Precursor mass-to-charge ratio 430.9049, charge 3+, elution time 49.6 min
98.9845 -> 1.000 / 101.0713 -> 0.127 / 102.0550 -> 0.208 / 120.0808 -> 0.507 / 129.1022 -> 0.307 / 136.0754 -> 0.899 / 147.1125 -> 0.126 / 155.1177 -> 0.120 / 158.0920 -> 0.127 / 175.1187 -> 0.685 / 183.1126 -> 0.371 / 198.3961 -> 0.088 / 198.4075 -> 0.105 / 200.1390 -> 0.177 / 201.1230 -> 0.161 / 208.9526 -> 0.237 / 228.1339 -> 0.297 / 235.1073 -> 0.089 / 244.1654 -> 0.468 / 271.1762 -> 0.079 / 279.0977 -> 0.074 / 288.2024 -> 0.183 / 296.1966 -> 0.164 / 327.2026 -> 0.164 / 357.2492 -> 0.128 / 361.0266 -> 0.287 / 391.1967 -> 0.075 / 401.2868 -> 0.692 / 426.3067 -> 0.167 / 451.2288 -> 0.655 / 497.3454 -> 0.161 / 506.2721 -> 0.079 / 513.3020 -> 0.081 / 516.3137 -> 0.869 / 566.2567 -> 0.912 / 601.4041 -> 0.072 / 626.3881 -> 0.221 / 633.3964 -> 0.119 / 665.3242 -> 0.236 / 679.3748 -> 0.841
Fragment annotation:
y1+	175.1187
y3+	451.2288
y4+	566.2567
y5+	665.3242
b4+	426.3067
b5+	497.3454
b6+	626.3881
y1-NH3+	158.0920
b3-NH3+	296.1966
imm E	102.0550
imm F	120.0808
First choice: KLAIAEVDFER
Estimated confidence: confident, 99%
Formula: C58H95N15O18; Monoisotopic mass: 1289.6980 Da; Intensity explained: 33%; Backbone bonds with an ion: 6 of 10; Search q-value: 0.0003; Neutral mass: 1289.693 Da
Likely interfering peptide: QVVQSAYDIIR, 3+, precursor 431.24. Ions: b2+ 228.1339, y2+ 288.2024, b3+ 327.2026, y3+ 401.2868, y4+ 516.3137, y5+ 679.3748

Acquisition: The biological source of the sample is Schistosoma mansoni. Reanalysis of shotgun proteomics data from dissected esophageal fragments of adult Schistosoma mansoni worms, aimed at characterising esophageal gland proteins (such as MEG proteins) as potential vaccine antigens. The original design compared esophageal fragments with the posterior male body as a reference proteome. Conditions of this sample: material: esophageal fragment of adult worm; time: adult, 45 days after mouse infection. Proteolysis was carried out with trypsin. Instrument of acquisition: Q Exactive HF.